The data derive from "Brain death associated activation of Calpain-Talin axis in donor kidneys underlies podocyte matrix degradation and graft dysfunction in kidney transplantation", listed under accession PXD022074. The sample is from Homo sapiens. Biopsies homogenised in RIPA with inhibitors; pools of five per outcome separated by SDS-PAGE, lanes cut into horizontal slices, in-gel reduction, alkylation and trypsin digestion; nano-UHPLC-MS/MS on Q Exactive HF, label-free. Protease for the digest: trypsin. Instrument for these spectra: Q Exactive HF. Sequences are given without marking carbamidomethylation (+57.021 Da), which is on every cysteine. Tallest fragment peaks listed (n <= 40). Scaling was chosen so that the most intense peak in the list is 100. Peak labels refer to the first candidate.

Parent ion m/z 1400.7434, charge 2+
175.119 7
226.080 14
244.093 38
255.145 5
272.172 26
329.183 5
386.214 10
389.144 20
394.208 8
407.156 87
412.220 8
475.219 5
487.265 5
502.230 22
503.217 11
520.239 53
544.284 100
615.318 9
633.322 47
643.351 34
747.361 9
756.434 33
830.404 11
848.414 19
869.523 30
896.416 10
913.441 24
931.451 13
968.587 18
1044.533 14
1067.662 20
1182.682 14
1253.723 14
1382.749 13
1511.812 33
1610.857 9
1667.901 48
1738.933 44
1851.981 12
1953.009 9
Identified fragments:
ion	m/z
y1+ +R	175.119
y2+ +P	272.172
y3+ +N	386.214
y4+ +T	487.265
y5+ +G	544.284
y6+ +V	643.351
y7+ +L	756.434
y8+ +L	869.523
y9+ +V	968.587
y10+ +V	1067.662
y11+ +D	1182.682
y12+ +A	1253.723
y13+ +E	1382.749
y14+ +E	1511.812
y15+ +V	1610.857
y16+ +G	1667.901
y17+ +A	1738.933
b2+ +[+42.0106]-SN	244.093
b3+ +Y	407.156
b4+ +L	520.239
b5+ +L	633.322
b6+ +N	747.361
b7+ +T	848.414
y2-NH3+	255.145
b2-H2O+	226.080
b3-H2O+	389.144
b4-H2O+	502.230
b4-NH3+	503.217
b5-H2O+	615.318
b7-H2O+	830.404
b8-H2O+	931.451
b9-H2O+	1044.533
internal LNT	329.183
Putative peptide: [+42.0106]-SNYLLNTTIAGVEEADVVLLVGTNPR (high, 90%)
Elemental formula: C123H202N32O42 | Precursor error: +2.4 ppm | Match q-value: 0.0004 | Taxon: Homo sapiens | Precursor neutral mass: 2799.472 Da